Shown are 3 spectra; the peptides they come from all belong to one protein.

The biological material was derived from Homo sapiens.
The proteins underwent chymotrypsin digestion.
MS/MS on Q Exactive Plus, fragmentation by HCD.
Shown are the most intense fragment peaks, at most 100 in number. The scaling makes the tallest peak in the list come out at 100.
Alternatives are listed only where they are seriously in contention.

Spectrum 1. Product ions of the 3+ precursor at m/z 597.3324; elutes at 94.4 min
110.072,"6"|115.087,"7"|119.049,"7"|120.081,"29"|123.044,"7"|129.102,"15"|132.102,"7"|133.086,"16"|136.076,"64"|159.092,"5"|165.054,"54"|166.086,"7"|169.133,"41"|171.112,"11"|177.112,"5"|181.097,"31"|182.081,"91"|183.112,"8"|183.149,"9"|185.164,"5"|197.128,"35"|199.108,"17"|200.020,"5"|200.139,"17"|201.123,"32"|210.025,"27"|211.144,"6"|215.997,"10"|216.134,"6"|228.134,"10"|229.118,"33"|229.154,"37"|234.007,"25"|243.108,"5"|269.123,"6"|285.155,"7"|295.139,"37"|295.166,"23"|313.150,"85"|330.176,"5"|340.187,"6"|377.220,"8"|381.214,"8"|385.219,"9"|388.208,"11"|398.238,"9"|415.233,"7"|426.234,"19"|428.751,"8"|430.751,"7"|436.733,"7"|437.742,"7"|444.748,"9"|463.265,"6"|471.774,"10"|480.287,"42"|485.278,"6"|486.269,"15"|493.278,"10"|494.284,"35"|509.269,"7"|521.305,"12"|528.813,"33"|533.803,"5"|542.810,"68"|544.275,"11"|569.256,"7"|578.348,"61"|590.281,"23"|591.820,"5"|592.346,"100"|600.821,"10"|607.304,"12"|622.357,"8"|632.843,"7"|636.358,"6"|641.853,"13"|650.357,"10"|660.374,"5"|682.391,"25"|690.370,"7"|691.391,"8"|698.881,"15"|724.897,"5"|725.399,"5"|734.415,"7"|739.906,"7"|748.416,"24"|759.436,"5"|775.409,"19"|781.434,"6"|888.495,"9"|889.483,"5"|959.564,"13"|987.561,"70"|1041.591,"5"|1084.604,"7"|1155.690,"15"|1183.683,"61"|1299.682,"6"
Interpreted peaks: y1 at 182.081; y2 at 295.166; y5 at 607.304; b3 at 385.219; b6 at 775.409; b6(2+) at 388.208; b7 at 888.495; b7(2+) at 444.748; b8 at 987.561; b8(2+) at 494.284; b9 at 1084.604; b9(2+) at 542.810; b10 at 1183.683; b10(2+) at 592.346; b12(2+) at 691.391; b13(2+) at 748.416; y5-NH3 at 590.281; b2-NH3(2+) at 120.081; b8-H2O(2+) at 485.278; b9-H2O(2+) at 533.803; b12-H2O(2+) at 682.391; b13-NH3(2+) at 739.906; a8 at 959.564; a10 at 1155.690; int. PTN-H2O at 295.139; int. PTN at 313.150; int. PTNL at 426.234; int. PVPTN at 509.269; int. PVPTNL at 622.357; immonium Y at 136.076
Interpretation: RVEKFDLVPVPTNLY 99%

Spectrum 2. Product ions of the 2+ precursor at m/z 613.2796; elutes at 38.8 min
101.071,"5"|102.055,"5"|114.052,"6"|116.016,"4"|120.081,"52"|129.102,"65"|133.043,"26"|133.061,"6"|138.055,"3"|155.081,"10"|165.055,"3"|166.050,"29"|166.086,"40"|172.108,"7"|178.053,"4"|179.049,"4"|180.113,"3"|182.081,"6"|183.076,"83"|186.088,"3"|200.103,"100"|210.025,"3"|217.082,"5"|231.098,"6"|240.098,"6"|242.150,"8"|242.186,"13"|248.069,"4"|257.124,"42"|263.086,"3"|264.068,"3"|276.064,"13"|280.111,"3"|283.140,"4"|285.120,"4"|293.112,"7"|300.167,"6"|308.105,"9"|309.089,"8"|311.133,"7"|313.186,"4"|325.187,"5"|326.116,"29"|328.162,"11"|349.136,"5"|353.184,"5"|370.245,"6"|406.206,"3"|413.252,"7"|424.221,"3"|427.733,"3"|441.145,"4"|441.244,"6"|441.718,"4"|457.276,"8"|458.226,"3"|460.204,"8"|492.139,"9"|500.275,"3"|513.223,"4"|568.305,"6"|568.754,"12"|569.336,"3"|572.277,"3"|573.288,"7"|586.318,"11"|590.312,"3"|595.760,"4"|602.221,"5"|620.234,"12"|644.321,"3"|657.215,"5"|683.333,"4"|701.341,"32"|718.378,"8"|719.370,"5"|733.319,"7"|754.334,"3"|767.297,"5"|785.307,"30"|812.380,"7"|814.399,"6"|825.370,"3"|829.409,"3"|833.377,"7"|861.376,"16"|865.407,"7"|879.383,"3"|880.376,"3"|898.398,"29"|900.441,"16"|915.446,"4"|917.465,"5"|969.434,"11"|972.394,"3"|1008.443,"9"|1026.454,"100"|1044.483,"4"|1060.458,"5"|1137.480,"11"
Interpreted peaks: y1 at 166.086; y2 at 326.116; y3 at 441.145; y5 at 657.215; y6 at 785.307; y7 at 898.398; y8 at 969.434; y9 at 1026.454; b2 at 200.103; b3 at 257.124; b4 at 328.162; b5 at 441.244; b6 at 569.336; b9 at 900.441; y2-H2O at 308.105; y6-H2O at 767.297; y9-H2O at 1008.443; y10-NH3 at 1137.480; y10-H2O(2+) at 568.754; b2-NH3 at 183.076; b3-NH3 at 240.098; b4-NH3 at 311.133; b5-NH3 at 424.221; b9-H2O(2+) at 441.718; a2 at 172.108; a4 at 300.167; a5 at 413.252; int. QG at 186.088; int. SE at 217.082; int. GAL at 242.150; int. LK at 242.186; int. DC(+57.02)-CO at 248.069; int. DC(+57.02) at 276.064; int. GALK at 370.245; int. KSED at 460.204; int. SEDC(+57.02) at 492.139; immonium Q at 101.071; immonium E at 102.055; immonium F at 120.081; immonium C(cam) at 133.043
Interpretation: AQGALKSEDC(+57.02)F 99%

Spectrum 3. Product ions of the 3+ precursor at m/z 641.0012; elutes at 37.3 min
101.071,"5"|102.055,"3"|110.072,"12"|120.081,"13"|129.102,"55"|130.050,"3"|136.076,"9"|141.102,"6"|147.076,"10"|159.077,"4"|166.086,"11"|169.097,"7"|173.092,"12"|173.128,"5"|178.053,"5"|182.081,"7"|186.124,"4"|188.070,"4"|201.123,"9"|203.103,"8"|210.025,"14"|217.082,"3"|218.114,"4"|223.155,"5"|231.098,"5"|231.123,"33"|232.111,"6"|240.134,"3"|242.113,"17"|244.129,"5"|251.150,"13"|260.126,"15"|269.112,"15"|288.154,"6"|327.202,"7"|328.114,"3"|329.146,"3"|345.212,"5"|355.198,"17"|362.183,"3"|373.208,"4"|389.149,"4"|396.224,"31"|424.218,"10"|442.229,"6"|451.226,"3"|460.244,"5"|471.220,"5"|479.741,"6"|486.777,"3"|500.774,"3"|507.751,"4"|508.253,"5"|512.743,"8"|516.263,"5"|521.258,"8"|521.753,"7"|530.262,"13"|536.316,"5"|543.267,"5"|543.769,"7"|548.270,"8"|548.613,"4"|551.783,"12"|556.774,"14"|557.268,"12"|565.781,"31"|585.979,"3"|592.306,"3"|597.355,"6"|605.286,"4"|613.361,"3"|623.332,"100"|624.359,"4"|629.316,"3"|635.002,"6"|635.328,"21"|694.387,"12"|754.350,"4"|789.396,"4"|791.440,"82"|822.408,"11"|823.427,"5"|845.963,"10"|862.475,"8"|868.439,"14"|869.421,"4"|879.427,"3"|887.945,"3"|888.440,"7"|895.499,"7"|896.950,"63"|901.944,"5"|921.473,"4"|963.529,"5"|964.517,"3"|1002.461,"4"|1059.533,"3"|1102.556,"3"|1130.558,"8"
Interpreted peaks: y1 at 166.086; y4 at 536.316; y6 at 694.387; y7 at 791.440; y7(2+) at 396.224; y8 at 862.475; y9 at 963.529; y17(2+) at 868.439; y18(2+) at 896.950; b2 at 186.124; b10(2+) at 479.741; b11(2+) at 530.262; b12 at 1130.558; b12(2+) at 565.781; y18-H2O(2+) at 887.945; y18-NH3(2+) at 888.440; b2-NH3 at 169.097; b10-NH3(2+) at 471.220; b11-H2O(2+) at 521.258; b11-NH3(2+) at 521.753; b12-H2O(2+) at 556.774; b12-NH3(2+) at 557.268; a12 at 1102.556; precursor-H2O(3+) at 635.002; precursor-NH3(3+) at 635.328; int. APA at 240.134; int. AST-H2O at 242.113; int. AST at 260.126; immonium Q at 101.071; immonium E at 102.055; immonium F at 120.081
Interpretation: KGGTSREGGQTAPASTRLF 99%

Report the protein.
Gelsolin (GSN, P06396).

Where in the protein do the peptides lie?
RVEKFDLVPVPTNLY (72-86), AQGALKSEDCF (322-332), KGGTSREGGQTAPASTRLF (548-566).

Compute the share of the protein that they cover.
Of 782 residues, they cover 45 (6%).